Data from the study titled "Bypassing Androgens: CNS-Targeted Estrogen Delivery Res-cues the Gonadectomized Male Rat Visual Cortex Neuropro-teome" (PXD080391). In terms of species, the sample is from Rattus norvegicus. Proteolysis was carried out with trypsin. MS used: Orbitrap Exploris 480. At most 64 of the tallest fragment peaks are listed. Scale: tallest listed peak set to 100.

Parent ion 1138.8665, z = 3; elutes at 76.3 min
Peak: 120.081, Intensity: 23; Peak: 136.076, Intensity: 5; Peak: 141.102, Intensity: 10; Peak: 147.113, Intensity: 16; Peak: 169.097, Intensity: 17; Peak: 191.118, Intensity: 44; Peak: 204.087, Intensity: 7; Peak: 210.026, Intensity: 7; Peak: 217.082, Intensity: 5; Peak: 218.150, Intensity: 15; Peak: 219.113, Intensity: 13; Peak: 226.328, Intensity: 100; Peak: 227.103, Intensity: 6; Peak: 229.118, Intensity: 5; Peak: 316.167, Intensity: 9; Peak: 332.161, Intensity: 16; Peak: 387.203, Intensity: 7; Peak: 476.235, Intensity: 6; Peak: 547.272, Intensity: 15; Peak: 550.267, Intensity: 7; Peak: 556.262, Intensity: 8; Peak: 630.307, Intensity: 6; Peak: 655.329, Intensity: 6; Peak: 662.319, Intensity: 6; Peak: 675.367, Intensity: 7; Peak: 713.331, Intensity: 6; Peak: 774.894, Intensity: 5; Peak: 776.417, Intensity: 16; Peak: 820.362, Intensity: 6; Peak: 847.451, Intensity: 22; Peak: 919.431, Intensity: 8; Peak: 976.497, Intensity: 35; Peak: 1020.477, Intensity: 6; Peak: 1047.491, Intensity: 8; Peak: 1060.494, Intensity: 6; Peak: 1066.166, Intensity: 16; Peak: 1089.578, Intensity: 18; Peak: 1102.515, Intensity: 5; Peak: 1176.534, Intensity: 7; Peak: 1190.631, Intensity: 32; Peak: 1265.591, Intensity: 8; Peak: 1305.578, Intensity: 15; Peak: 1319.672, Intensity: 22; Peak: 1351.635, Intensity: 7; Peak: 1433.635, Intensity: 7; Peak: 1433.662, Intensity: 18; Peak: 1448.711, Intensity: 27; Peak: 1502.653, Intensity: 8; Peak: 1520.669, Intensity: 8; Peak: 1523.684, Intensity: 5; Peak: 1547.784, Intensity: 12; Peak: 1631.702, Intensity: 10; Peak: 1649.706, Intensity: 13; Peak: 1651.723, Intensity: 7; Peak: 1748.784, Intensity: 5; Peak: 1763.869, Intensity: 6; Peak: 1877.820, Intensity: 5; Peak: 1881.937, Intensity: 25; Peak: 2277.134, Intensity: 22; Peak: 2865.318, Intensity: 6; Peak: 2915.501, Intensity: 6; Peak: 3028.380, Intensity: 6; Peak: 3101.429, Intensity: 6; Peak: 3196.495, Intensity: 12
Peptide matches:
#1 AFPAYYTSHVQEEQSEVEETIEATKAEEAK (99%)
Mods: none
Calculated mass: 3413.5787 Da
Cleavages seen: 21 of 29
Source protein: Neurofilament light polypeptide (Nefl, P19527)
Location: 439-468
Species: Rattus norvegicus
Residues whose order the peaks leave open: A1-F2, T7-Q11, S15-E16
Annotated peaks: 147.113 (y(1)) | 218.150 (y(2)) | 476.235 (y(4)) | 547.272 (y(5)) | 675.367 (y(6)) | 776.417 (y(7)) | 847.451 (y(8)) | 976.497 (y(9)) | 1089.578 (y(10)) | 1190.631 (y(11)) | 1319.672 (y(12)) | 1448.711 (y(13)) | 1547.784 (y(14)) | 1763.869 (y(16)) | 1351.635 (y(24)(2+)) | 2865.318 (y(25)) | 3028.380 (y(26)) | 3196.495 (y(28)) | 1066.166 (y(28)(3+)) | 219.113 (b(2)) | 316.167 (b(3)) | 387.203 (b(4)) | 550.267 (b(5)) | 713.331 (b(6)) | 1265.591 (b(11)) | 1523.684 (b(13)) | 1651.723 (b(14)) | 191.118 (a(2)) | 141.102 (PA-CO internal) | 169.097 (PA internal) | 217.082 (SE internal) | 229.118 (EV internal) | 332.161 (PAY internal) | 120.081 (Imm-F) | 136.076 (Imm-Y)